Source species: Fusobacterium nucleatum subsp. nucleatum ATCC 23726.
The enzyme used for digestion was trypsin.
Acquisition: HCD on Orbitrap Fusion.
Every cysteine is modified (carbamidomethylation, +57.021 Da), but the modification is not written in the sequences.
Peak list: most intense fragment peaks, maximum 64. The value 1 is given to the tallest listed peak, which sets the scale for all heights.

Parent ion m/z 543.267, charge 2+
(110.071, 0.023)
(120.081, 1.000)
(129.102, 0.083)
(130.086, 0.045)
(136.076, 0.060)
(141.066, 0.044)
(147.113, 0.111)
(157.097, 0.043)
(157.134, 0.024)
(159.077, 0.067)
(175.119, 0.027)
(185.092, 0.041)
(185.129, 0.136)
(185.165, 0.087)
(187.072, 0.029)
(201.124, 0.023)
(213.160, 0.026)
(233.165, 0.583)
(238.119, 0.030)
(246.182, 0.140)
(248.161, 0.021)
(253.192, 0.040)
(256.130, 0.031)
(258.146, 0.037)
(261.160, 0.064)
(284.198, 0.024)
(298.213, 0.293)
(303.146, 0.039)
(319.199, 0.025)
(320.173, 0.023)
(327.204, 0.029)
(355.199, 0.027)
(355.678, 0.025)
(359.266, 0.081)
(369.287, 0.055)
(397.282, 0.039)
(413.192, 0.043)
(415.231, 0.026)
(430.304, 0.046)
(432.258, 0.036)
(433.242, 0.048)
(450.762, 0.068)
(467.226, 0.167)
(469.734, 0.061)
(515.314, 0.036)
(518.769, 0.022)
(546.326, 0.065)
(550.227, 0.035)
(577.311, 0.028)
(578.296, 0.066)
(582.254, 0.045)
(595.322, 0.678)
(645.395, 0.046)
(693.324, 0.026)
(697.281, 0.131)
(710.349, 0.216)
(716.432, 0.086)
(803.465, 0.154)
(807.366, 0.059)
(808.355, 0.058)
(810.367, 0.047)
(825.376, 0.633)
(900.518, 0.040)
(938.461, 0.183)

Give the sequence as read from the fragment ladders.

With a charge of 2+, the precursor at m/z 543.267 amounts to 1084.519 Da as a neutral molecule.

y series, reading in from the C-terminus, initial value water plus a proton (19.018):
y1 147.113: +128.095 = K
y3 432.258: +285.145 = possibly E + R, or V + W (order not shown)
y4 595.322: +163.064 = Y
y5 710.349: +115.027 = D
y6 825.376: +115.027 = D
y7 938.461: +113.085 = L/I
Last y ion to whole peptide (MH+): 147.07 = F

Sequence with mass gaps: FLDDY{285.145}K. Each L may be isoleucine.

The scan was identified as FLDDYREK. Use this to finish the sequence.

285.145 = RE (calculated 285.144)
Peptide mass: 1084.519 Da (calculated).

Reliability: 99%
Fragment ions: 120.081: immonium F, 595.322: y4, 825.376: y6, 233.165: a2, 710.349: y5, 938.461: y7, 147.113: y1, 129.102: y1-H2O, 578.296: y4-NH3, 261.160: b2, 469.734: y7^2, 136.076: immonium Y, 807.366: y6-H2O, 808.355: y6-NH3, 130.086: y1-NH3, 413.192: y6^2, 258.146: y2-H2O, 432.258: y3, 550.227: int(DDYR), 577.311: y4-H2O, 693.324: y5-NH3, 415.231: y3-NH3, 355.678: y5^2, 320.173: int(YR)